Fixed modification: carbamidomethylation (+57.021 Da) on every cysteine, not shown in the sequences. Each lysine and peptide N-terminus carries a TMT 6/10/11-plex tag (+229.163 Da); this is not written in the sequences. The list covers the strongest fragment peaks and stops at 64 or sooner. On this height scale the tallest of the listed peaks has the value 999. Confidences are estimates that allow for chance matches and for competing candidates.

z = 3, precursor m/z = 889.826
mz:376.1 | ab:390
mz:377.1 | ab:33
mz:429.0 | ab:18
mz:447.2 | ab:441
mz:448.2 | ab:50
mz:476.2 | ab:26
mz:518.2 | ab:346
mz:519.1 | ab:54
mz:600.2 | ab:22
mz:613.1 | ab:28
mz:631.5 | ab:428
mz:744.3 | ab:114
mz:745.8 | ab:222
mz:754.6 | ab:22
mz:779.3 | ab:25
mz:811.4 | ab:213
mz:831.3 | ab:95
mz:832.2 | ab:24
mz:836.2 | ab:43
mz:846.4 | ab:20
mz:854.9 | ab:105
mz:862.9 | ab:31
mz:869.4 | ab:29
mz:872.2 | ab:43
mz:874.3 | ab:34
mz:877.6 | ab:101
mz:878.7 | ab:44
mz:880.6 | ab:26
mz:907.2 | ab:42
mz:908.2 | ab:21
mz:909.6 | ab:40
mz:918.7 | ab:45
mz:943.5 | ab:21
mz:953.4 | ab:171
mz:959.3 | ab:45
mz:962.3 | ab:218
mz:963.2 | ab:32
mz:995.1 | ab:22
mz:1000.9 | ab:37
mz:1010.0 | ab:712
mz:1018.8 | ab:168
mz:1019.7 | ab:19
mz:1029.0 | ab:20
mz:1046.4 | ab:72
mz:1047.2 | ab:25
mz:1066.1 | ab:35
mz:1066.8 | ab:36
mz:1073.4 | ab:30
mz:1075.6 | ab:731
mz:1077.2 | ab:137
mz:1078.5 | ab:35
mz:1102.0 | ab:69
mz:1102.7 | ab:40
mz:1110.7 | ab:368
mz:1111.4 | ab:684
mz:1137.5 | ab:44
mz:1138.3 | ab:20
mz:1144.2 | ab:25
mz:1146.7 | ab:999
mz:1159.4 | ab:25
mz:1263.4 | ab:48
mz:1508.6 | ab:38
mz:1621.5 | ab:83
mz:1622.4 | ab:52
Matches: {"VFSSEQGLGESSALSQSIIAAK": "near certain, 99%"}
Modifications: only the fixed ones
Calculated mass: 2666.4533 Da
Matched intensity: 79%
Bonds covered: 14 of 21
Protein: YLP motif-containing protein 1 (Ylpm1, Q9R0I7)
Position in protein: 662-683
Observed mass: 2666.456 Da
What each peak is:
  376.1 y(1)+
  377.1 y(1)+ iso1
  429.0 y(2)-H2O+
  447.2 y(2)+
  476.2 b(2)+
  518.2 y(3)+
  519.1 y(3)+ iso1
  744.3 y(5)+
  745.8 b(13)-H2O++
  779.3 b(5)+
  811.4 b(14)++
  831.3 y(6)+
  832.2 y(6)+ iso1
  854.9 b(15)++
  907.2 b(6)+
  908.2 b(6)+ iso1
  918.7 b(16)++
  953.4 b(17)-H2O++
  959.3 y(7)+
  962.3 b(17)++
  1010.0 b(18)-H2O++ or y(18)++
  1018.8 b(18)++
  1046.4 y(8)+
  1047.2 y(8)+ iso1
  1075.6 b(19)++
  1077.2 b(8)+
  1102.0 b(20)-H2O++
  1111.4 b(20)++
  1137.5 b(21)-H2O++
  1146.7 b(21)++
  1263.4 b(10)+
  1508.6 b(13)+
  1621.5 b(14)+
  1622.4 b(14)+ iso1

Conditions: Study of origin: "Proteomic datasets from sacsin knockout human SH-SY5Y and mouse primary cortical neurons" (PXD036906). Organism(s): Mus musculus. Proteolytic enzyme: trypsin. Tandem mass spectra were obtained by CID. MS2 resolution: low (0.5 m/z tolerance).